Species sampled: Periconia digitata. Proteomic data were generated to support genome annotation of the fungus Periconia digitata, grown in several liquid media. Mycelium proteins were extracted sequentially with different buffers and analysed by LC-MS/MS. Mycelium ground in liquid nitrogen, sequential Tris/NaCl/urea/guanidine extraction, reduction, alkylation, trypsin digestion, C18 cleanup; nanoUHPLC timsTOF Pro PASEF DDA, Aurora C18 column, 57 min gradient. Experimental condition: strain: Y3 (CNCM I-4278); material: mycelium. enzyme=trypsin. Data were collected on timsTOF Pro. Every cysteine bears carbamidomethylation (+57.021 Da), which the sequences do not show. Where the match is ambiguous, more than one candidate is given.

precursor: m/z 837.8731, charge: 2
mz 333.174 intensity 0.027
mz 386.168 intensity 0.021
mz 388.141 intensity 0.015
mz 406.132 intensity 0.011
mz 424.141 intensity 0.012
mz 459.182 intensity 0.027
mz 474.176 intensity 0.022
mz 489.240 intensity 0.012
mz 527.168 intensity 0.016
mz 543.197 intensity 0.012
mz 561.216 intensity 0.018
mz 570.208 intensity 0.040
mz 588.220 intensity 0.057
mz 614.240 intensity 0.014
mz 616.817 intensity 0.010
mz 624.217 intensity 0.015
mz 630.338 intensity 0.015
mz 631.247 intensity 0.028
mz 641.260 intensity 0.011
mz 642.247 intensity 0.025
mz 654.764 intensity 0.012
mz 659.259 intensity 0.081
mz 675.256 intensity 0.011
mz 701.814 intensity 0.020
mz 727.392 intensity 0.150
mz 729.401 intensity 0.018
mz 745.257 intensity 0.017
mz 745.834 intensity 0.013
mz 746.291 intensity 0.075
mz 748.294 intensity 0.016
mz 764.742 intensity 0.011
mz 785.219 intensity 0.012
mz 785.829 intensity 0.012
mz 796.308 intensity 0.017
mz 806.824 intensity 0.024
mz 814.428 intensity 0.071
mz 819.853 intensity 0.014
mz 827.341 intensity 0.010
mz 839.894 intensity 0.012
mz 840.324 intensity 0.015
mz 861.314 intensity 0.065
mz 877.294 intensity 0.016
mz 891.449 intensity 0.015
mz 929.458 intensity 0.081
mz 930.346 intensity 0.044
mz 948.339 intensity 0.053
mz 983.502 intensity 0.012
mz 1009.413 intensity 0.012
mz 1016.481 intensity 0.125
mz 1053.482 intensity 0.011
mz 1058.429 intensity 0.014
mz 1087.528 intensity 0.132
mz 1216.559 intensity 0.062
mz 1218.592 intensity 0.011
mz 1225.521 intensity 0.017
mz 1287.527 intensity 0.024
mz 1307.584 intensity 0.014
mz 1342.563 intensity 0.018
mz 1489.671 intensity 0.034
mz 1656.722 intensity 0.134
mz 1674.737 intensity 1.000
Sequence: GQSDAEASDSPPTVDAK
Est. probability: 0.99
Error: -3.8 ppm | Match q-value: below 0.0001 | From protein: Dolichyl-phosphate-mannose--protein mannosyltransferase (PDIGIT_LOCUS9087, A0A9W4UKP0) | Protein's organism: Periconia digitata | Measured neutral mass: 1673.732 Da | Residues the ladder does not order: G1-Q2, P12-V14, D15-K17
Peak identities: {"y3": 333.174, "b4": 388.141, "b5": 459.182, "b6-18": 570.208, "b6": 588.220, "y6": 630.338, "b7": 659.259, "y14^2": 701.814, "y7": 727.392, "b8": 746.291, "y8": 814.428, "b9": 861.314, "y9": 929.458, "b10-18": 930.346, "b10": 948.339, "y10": 1016.481, "y11": 1087.528, "y12": 1216.559, "b14": 1342.563, "y15": 1489.671, "precursor": 1674.737}